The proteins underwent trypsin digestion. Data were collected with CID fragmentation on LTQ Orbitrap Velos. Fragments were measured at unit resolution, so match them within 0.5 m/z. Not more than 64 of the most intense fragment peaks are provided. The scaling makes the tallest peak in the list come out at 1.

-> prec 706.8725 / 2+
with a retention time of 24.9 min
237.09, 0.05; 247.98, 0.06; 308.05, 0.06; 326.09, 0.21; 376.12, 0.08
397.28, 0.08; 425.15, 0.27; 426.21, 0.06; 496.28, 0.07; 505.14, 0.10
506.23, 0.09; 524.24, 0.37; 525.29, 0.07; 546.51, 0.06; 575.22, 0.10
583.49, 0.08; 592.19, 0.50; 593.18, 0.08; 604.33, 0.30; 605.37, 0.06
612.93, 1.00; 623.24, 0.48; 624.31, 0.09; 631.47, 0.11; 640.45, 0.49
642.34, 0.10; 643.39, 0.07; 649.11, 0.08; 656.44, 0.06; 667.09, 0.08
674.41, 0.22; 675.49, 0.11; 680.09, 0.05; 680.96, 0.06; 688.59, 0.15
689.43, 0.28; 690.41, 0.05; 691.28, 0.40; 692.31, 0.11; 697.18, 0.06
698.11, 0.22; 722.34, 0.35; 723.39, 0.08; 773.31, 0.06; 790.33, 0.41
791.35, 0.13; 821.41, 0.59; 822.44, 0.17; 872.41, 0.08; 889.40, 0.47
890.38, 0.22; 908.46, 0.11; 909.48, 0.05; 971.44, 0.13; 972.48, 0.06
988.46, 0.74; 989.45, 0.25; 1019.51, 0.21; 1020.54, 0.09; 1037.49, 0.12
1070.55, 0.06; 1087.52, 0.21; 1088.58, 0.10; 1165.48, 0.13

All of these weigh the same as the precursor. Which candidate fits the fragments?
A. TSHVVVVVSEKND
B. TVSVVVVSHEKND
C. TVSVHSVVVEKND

TSHVVVVVSEKND, choice A. Count of matched b and y ions: 22 for A, 10 for B and 12 for C.

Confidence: almost certain
What each peak is:
y2	247.98
b3-H2O	308.05
b3	326.09
y3	376.12
b4	425.15
b4 13C	426.21
a5	496.28
y4	505.14
b5	524.24
b5 13C	525.29
b11++	583.49
y5	592.19
y5 13C	593.18
y11++	612.93
b6	623.24
b6 13C	624.31
b12++	640.45
y12++	656.44
y6	691.28
y6 13C	692.31
precursor-H2O++	698.11
b7	722.34
b7 13C	723.39
y7-NH3	773.31
y7	790.33
y7 13C	791.35
b8	821.41
b8 13C	822.44
y8-NH3	872.41
y8	889.40
y8 13C	890.38
b9	908.46
b9 13C	909.48
y9-NH3	971.44
y9-NH3 13C	972.48
y9	988.46
y9 13C	989.45
b10-H2O	1019.51
b10-H2O 13C	1020.54
b10	1037.49
y10-NH3	1070.55
y10	1087.52
y10 13C	1088.58
b11	1165.48